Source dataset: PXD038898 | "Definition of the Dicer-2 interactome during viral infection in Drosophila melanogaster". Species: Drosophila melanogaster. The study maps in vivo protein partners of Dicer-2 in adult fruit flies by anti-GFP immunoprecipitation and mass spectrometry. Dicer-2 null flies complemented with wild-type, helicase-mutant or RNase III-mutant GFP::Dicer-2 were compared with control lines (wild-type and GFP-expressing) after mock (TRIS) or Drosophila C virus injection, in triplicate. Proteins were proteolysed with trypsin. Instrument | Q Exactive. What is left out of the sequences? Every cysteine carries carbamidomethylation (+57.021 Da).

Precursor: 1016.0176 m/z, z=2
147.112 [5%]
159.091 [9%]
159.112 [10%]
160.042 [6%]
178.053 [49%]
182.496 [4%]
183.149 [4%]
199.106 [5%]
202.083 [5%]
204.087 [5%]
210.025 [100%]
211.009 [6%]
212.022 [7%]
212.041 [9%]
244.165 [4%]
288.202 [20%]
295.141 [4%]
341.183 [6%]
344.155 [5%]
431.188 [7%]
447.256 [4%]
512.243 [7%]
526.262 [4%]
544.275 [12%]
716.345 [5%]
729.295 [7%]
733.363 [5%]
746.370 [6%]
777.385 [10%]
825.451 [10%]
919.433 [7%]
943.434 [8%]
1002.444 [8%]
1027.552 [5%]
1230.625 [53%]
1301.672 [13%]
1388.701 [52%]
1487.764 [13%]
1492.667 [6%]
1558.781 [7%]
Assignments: y2 (288.202), y6 (733.363), y7 (919.433), y10 (1230.625), y11 (1301.672), y12 (1388.701), y13 (1487.764), y14 (1558.781), b6 (544.275), y6-NH3 (716.345), b4-H2O (341.183), b6-H2O (526.262), internal SANA (344.155), imm. W (159.091)
Rank 1: ISSANAVSAPLTWCIGDLR
How sure: good
PTMs: only the fixed ones | Formula: C88H143N25O28S | Theoretical neutral mass: 2030.0255 Da | Explained intensity: 41% | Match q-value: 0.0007 | Source protein: Mediator of RNA polymerase II transcription subunit 4 (MED4, Q9VS38) | Order taken from the database: I1-N5, P10-T12, C14-D17, L18-R19